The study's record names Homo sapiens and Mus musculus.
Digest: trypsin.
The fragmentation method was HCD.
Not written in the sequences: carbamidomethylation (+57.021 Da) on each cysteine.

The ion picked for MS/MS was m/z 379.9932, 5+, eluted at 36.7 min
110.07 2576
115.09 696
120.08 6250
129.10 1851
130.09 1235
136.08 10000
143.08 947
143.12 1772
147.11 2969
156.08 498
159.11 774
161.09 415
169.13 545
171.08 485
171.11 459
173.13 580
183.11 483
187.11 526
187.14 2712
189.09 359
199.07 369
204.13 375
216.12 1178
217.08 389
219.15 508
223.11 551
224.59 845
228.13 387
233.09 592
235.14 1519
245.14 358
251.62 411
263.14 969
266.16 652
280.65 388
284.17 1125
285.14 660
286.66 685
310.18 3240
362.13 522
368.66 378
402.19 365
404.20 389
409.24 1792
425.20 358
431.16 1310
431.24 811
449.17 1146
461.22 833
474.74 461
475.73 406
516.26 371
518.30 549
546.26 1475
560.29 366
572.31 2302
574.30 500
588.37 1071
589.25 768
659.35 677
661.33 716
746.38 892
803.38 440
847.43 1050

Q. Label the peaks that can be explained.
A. 147.11 -> y1, 284.17 -> y2, 431.24 -> y3, 216.12 -> y3++, 546.26 -> y4, 659.35 -> y5, 746.38 -> y6, 847.43 -> y7, 803.38 -> b7, 402.19 -> b7++, 475.73 -> b8++, 129.10 -> y1-H2O, 130.09 -> y1-NH3, 266.16 -> y2-H2O, 516.26 -> b9-H2O++, 187.14 -> a2, 110.07 -> Imm-H, 120.08 -> Imm-F

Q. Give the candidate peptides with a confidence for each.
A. TLNAHEHFVTSLDFHK (confidence 99%)